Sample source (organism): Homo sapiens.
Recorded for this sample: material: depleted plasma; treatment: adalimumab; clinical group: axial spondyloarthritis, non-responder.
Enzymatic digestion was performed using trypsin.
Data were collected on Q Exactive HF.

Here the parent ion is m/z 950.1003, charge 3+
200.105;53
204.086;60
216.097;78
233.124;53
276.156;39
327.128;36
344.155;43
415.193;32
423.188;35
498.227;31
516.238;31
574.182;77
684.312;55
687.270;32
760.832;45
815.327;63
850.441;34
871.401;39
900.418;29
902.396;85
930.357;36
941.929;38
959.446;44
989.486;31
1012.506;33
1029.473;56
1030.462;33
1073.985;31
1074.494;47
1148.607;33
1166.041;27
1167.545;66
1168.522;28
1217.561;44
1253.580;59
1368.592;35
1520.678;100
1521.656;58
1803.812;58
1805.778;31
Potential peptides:
1. SGAQATWTELPWPHEKVDGALC(triox)M(ox)EK	fairly confident, 90%
Molecular formula: C123H186N32O42S2; Precursor mass error: -1.9 ppm; Explained intensity: 54%; Cleavages seen: 13 of 24; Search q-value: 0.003; Organism: Homo sapiens
Peaks accounted for:
- 216.097: b3
- 276.156: y2
- 327.128: b4-NH3
- 344.155: b4
- 415.193: b5
- 423.188: y3
- 498.227: b6-H2O
- 516.238: b6
- 574.182: y4
- 684.312: b7-H2O
- 687.270: y5
- 760.832: y13++
- 815.327: y7
- 902.396: y15++
- 930.357: y8
- 1073.985: y18++
- 1074.494: y18++ iso1
- 1217.561: y20++
- 1520.678: y13
- 1803.812: y15